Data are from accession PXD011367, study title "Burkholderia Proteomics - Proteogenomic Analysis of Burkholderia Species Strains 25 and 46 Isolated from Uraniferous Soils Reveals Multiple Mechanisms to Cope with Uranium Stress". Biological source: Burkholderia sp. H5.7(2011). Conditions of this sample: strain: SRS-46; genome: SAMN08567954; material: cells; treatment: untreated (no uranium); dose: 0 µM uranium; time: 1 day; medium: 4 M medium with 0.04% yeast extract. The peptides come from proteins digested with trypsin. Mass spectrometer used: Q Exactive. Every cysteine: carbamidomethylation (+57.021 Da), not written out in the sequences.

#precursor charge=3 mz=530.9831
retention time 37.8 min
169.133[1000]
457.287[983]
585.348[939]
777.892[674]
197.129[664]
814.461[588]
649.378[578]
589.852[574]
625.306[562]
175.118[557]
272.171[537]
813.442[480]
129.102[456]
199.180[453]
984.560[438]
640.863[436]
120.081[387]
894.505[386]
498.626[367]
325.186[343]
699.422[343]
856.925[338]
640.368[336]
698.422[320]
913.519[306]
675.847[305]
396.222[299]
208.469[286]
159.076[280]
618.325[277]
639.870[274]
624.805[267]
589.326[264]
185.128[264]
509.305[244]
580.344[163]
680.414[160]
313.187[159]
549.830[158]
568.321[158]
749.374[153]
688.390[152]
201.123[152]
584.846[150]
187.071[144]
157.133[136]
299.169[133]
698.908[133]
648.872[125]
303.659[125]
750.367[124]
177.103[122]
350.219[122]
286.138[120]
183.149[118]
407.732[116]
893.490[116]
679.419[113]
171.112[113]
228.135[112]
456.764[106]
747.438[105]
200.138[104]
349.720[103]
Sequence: VPVQALAVDLQGKPR 0.99
Formula: C71H123N21O20
Mass error: +1.3 ppm
Backbone bonds with an ion: 8 of 14
Neutral mass: 1589.927 Da
Residues whose order the peaks leave open: V1-P2, V3-A7, G12-K13
Peak identities:
169.133[1000] a2
457.287[983] y4
585.348[939] y5
777.892[674] none
197.129[664] b2
814.461[588] none
649.378[578] none
589.852[574] none
625.306[562] none
175.118[557] y1
272.171[537] y2
813.442[480] y7
129.102[456] none
199.180[453] none
984.560[438] none
640.863[436] none
120.081[387] none
894.505[386] y8-H2O
498.626[367] none
325.186[343] int. PVQ
699.422[343] none
856.925[338] none
640.368[336] y12-NH3^2 M+1
698.422[320] y6
913.519[306] none
675.847[305] none
396.222[299] int. PVQA
208.469[286] none
159.076[280] none
618.325[277] none
639.870[274] y12-NH3^2
624.805[267] none
589.326[264] none
185.128[264] none
509.305[244] int. PVQAL
580.344[163] int. PVQALA
680.414[160] none
313.187[159] int. QAL
549.830[158] none
568.321[158] y5-NH3
749.374[153] none
688.390[152] none
201.123[152] none
584.846[150] none
187.071[144] none
157.133[136] none
299.169[133] int. VQA
698.908[133] none
648.872[125] none
303.659[125] none
750.367[124] none
177.103[122] none
350.219[122] none
286.138[120] int. AVD
183.149[118] none
407.732[116] none
893.490[116] none
679.419[113] b7
171.112[113] none
228.135[112] none
456.764[106] y8^2
747.438[105] none
200.138[104] none
349.720[103] y6^2